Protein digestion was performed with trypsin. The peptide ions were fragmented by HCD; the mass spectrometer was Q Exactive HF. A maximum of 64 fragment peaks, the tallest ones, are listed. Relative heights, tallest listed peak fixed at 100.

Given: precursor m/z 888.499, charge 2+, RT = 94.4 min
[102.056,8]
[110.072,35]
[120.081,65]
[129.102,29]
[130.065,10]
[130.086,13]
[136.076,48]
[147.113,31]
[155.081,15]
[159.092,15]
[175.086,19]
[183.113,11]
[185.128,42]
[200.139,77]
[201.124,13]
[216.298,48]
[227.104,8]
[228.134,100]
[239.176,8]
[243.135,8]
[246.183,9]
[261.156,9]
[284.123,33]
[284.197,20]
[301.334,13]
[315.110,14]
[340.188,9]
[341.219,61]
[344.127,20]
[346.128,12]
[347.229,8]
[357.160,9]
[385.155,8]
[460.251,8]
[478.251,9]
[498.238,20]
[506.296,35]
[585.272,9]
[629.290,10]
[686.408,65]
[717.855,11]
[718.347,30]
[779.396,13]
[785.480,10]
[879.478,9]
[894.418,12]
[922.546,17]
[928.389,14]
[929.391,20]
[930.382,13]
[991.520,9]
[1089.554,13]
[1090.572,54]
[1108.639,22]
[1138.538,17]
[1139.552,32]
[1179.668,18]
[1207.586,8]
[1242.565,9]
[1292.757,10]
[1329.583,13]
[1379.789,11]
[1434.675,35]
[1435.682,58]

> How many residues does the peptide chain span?
Residue count: 17.

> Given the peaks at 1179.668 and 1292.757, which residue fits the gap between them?
The step is 113.089; leucine or isoleucine (L/I) has residue mass 113.084 and matches it.

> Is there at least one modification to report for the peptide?
No reportable modification.

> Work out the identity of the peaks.
- imm(E), 102.056
- imm(H), 110.072
- y1-H2O+, 129.102
- y1-NH3+, 130.086
- y1+, 147.113
- b2+, 155.081
- b3+, 284.123
- int. PEL, 340.188
- y3+, 347.229
- y6+, 686.408
- y7+, 785.480
- y8+, 922.546
- b10+, 991.520
- y10+, 1108.639
- y11+, 1179.668
- y12+, 1292.757
- y13+, 1379.789

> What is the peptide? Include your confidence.
GPELSLASVHVPLESIK
Estimated confidence: firm, 99%

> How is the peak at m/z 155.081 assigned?
m/z: 155.081 | Ion: b2+ | Description: the first 2 residues (GP), charge 1+

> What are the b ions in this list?
b2, b3 and b10.

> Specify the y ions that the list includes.
y1, y3, y6, y7, y8, y10, y11, y12 and y13.

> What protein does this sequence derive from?
ADP-ribosylation factor-binding protein GGA3 (Gga3, Q8BMI3), residues 571 to 587.